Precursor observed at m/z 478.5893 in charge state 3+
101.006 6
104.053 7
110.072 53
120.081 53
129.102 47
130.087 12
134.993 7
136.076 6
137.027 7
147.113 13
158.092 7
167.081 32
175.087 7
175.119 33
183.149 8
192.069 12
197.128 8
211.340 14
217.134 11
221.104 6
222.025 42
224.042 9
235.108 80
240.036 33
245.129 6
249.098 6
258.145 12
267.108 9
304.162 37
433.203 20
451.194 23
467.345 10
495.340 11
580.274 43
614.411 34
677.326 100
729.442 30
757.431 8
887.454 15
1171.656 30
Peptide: DFKRPIPFEER
Assignment confidence: confident
Chemical formula: C66H100N18O18
Error: -0.2 ppm
Matched intensity: 53%
Bonds covered: 7 of 10
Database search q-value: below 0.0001
Measured neutral mass: 1432.746 Da
Peak identities:
ion	m/z
y1 +R	175.119
y2 +E	304.162
y3 +E	433.203
y4 +F	580.274
y5 +P	677.326
y7 +PI	887.454
y9 +KR	1171.656
b6	757.431
y1-NH3	158.092
a2	235.108
a6	729.442
int PF-CO	217.134
int PF	245.129
int KRPI	495.340
imm F	120.081

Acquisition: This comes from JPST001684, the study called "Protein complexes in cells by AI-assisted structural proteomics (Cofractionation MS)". The analysed material came from Bacillus subtilis subsp. subtilis str. 168. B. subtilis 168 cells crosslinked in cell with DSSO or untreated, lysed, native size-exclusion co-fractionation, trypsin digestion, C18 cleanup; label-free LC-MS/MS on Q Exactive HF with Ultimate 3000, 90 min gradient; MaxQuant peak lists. Sample details: strain: 168. Enzyme used for proteolysis: trypsin.